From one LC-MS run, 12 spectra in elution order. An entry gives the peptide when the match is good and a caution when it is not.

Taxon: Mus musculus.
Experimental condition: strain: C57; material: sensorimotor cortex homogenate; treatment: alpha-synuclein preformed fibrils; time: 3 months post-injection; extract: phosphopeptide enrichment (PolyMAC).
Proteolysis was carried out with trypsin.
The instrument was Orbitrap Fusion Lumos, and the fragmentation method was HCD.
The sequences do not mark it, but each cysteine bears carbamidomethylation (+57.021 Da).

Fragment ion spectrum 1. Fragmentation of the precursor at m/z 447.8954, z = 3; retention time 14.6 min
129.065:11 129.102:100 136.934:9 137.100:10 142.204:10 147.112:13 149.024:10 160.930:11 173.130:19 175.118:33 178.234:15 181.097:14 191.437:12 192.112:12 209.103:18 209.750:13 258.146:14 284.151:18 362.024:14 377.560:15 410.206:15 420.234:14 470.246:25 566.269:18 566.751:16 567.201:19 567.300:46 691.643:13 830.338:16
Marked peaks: no assignments
First choice: no peptide assigned

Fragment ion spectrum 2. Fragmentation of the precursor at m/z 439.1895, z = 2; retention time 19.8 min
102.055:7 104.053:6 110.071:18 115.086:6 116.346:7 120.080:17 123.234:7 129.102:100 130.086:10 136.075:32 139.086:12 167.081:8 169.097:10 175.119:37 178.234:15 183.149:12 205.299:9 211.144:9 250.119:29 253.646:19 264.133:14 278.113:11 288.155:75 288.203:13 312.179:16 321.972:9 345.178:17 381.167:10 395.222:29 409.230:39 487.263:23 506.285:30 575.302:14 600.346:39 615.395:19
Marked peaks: y1 at 175.119 | y2 at 312.179 | y3 at 409.230 | y4 at 506.285 | y4^2+ at 253.646 | y5-H3PO4 at 575.302 | y5-H3PO4^2+ at 288.155 | imm H at 110.071 | imm F at 120.080
First choice: GFS[+79.9663]PPHR, fairly confident

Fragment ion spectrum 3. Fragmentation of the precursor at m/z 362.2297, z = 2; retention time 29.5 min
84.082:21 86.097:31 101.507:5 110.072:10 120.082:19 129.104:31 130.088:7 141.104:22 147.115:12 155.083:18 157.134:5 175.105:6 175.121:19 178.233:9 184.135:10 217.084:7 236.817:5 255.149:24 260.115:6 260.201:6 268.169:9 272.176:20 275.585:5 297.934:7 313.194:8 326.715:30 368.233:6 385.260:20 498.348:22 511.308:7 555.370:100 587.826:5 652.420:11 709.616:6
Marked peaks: no assignments
First choice: unassigned

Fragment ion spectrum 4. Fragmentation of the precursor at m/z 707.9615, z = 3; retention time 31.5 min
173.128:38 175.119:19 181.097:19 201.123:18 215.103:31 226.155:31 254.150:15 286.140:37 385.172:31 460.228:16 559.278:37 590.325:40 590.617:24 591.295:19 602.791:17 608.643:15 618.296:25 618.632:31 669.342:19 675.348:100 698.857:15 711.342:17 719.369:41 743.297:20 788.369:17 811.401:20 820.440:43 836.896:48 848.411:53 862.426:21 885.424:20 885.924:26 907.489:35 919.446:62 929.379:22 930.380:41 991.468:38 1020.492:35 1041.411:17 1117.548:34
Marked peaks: no assignments
First choice: no reliable match

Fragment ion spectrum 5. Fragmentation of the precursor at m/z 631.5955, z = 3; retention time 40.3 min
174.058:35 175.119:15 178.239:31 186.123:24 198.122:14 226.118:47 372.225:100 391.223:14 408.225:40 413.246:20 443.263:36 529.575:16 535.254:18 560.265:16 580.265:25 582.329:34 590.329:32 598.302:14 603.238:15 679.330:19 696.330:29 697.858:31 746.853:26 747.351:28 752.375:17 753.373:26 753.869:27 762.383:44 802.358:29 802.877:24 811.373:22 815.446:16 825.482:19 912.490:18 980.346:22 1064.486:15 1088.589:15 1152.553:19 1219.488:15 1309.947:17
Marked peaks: no assignments
First choice: not identified

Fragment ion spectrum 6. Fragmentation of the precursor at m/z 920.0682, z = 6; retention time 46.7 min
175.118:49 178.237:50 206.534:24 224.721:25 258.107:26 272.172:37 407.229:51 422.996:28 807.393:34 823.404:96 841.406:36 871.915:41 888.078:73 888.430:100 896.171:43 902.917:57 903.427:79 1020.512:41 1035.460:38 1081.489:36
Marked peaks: no assignments
First choice: no peptide assigned

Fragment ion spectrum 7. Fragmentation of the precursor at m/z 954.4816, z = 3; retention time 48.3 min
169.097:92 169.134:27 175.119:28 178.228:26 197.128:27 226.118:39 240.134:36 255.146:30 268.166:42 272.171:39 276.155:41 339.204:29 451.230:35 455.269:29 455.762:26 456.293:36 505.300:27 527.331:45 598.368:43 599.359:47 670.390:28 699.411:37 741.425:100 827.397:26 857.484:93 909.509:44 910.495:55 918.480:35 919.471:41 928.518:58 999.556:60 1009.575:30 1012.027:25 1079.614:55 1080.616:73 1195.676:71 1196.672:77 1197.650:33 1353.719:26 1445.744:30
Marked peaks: no assignments
First choice: unknown

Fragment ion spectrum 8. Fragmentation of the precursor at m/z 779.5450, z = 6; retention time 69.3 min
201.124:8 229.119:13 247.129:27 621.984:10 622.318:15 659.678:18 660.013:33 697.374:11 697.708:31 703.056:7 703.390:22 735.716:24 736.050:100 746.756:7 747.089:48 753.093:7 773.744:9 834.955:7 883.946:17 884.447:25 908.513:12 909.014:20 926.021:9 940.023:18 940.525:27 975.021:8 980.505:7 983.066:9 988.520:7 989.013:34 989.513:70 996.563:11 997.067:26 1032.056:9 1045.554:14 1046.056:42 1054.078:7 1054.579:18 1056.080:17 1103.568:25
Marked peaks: no assignments
First choice: unassigned

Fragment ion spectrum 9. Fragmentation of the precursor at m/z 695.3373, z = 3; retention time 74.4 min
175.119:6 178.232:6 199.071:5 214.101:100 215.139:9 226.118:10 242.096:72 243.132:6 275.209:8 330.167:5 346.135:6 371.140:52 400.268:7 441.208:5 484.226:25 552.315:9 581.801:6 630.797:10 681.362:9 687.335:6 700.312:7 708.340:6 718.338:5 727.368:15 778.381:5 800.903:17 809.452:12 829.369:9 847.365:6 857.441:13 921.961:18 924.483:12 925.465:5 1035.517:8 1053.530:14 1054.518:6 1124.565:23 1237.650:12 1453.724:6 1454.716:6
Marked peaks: no assignments
First choice: unidentified

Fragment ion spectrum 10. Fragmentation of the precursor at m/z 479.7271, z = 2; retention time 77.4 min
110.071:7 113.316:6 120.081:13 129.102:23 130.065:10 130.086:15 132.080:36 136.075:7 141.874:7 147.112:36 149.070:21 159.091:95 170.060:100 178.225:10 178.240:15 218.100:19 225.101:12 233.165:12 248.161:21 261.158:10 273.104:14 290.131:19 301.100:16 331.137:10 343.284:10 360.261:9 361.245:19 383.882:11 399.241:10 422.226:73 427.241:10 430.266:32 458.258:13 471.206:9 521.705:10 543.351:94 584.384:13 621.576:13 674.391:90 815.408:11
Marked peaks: no assignments
First choice: no reliable match

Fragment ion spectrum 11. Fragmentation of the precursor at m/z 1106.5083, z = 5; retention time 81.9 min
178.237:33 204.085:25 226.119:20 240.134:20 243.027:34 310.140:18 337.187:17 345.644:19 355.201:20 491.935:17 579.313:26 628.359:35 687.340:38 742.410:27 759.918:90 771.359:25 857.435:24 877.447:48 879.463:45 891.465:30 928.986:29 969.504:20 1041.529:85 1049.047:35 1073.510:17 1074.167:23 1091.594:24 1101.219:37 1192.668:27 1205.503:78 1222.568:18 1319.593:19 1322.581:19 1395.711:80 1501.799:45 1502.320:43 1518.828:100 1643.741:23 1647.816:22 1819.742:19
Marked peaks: no assignments
First choice: no peptide assigned

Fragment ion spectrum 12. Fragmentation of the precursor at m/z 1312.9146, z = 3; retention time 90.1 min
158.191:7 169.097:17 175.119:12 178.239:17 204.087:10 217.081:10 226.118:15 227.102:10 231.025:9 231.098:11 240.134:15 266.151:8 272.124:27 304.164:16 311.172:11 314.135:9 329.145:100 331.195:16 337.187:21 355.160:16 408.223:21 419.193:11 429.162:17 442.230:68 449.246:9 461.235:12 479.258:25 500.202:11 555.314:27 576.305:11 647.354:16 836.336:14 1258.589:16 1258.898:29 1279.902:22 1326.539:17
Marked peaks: no assignments
First choice: unidentified